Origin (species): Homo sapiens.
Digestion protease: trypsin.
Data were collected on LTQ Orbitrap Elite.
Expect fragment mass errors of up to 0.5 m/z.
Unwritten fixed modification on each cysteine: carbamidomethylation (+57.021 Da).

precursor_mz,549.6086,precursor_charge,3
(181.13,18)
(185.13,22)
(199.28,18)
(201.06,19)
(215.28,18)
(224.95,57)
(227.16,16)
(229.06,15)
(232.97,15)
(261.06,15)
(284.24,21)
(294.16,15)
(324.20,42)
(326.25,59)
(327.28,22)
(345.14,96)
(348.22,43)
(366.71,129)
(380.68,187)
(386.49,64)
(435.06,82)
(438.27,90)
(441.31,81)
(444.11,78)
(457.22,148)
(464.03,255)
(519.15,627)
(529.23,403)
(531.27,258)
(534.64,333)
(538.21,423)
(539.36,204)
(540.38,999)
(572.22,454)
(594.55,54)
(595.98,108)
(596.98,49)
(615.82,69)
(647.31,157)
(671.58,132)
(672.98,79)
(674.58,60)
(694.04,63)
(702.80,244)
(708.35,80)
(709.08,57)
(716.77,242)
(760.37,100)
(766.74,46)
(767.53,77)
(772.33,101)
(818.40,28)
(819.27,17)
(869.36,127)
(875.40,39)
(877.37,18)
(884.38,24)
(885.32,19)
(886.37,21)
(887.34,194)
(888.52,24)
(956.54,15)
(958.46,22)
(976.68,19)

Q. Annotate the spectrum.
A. 181.13: y1 +R(+6.02), 457.22: y3 +FE, 572.22: y4 +D, 772.33: y6 +TV, 887.34: y7 +D, 444.11: y7++, 224.95: b2 +SH, 647.31: b6, 324.20: b6++, 760.37: b7 +I, 380.68: b7++, 875.40: b8 +D, 438.27: b8++, 538.21: b10++ +TV, 595.98: b11++ +D, 869.36: y7-H2O, 540.38: y9-H2O++, 702.80: y12-H2O++, 958.46: b9-H2O, 529.23: b10-H2O++, 435.06: b4 or y7-H2O++, 888.52: y7 13C

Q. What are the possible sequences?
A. SHPLDPIDTVDFER(+6.02) (99%)

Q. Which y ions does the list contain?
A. y1, y3, y4, y6 and y7.

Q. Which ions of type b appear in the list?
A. b2, b6, b7, b8, b10 and b11.

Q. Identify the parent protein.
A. Glutamine--tRNA ligase (QARS1, P47897), residues 96 to 109.

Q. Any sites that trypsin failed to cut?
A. Missed cleavages: none.